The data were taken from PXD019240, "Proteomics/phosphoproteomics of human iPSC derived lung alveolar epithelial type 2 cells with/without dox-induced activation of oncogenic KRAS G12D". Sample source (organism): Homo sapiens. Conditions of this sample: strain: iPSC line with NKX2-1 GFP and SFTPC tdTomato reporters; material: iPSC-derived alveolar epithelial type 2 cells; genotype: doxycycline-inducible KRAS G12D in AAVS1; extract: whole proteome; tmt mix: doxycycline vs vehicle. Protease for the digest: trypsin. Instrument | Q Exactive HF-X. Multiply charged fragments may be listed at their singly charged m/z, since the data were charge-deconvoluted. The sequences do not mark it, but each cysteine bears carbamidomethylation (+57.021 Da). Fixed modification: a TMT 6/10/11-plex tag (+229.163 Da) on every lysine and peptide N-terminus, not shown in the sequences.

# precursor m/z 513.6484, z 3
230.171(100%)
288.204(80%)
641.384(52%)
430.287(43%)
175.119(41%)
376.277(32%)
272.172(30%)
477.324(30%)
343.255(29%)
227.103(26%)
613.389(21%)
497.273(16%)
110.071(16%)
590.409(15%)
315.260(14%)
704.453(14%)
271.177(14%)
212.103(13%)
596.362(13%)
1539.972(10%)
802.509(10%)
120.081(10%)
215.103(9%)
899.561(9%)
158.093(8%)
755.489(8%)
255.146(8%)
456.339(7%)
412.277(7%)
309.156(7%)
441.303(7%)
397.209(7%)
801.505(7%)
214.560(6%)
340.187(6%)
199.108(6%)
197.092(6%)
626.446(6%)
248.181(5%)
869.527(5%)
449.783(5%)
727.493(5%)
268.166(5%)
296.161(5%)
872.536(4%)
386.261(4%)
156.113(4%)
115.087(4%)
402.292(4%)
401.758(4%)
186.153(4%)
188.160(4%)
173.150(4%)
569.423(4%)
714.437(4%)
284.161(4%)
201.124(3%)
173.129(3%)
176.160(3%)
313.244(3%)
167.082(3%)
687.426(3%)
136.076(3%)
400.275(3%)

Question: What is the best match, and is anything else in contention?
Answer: LSPNPPNLTK (99%)

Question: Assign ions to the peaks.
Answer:
mz,ion
376.277,y1
477.324,y2
590.409,y3
704.453,y4
801.505,y5
449.783,y6(2+)
343.255,b1
430.287,b2
641.384,b4
687.426,y4-17
412.277,b2-18
315.260,a1
402.292,a2
613.389,a4
309.156,internal-PNP
230.171,tag ion